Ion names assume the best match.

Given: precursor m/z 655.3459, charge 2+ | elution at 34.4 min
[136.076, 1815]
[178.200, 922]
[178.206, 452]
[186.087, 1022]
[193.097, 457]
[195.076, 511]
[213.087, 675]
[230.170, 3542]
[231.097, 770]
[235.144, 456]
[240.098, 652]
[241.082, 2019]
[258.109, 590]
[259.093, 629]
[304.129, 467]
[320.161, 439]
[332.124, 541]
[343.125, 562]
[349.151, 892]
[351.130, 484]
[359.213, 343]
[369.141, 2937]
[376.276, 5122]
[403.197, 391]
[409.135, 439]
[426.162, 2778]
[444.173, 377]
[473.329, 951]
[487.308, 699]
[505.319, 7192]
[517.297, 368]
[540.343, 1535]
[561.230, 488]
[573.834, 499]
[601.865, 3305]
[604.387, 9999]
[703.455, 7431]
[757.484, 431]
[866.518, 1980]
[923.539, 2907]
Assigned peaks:
376.28 y1 +K(+229.16)
505.32 y2 +E
604.39 y3 +V
703.46 y4 +V
866.52 y5 +Y
923.54 y6 +G
259.09 b2 +EE
444.17 b4 +QG
487.31 y2-H2O
517.30 y7-H2O++
241.08 b2-H2O
369.14 b3-H2O
426.16 b4-H2O
231.10 a2
186.09 QG internal
240.10 EQ-H2O internal
258.11 EQ internal
320.16 GYV internal
349.15 QGY internal
136.08 imm Y
230.17 cleaved tag
Proposed peptide: EEQGYVVEK(+229.16) (0.99)
Modifications: a TMT 6/10/11-plex tag on K9
Formula: C55[13C]4H93N12[15N]O20
Bond coverage: 7 of 8
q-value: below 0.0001
Protein match: GRIP and coiled-coil domain-containing protein 2 (Gcc2, Q8CHG3)
Order not shown by the fragments: none

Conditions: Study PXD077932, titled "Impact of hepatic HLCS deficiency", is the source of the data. In terms of species, the sample is from Mus musculus. Sample details: run type: fraction series; material: liver; genotype: Hlcs floxed; time: 24 h fasted; tmt mix: eGFP-injected control and iCre-injected Hlcs liver knockout; fraction: 13. Proteins were digested with trypsin. Recorded with HCD fragmentation (instrument: Orbitrap Fusion Lumos).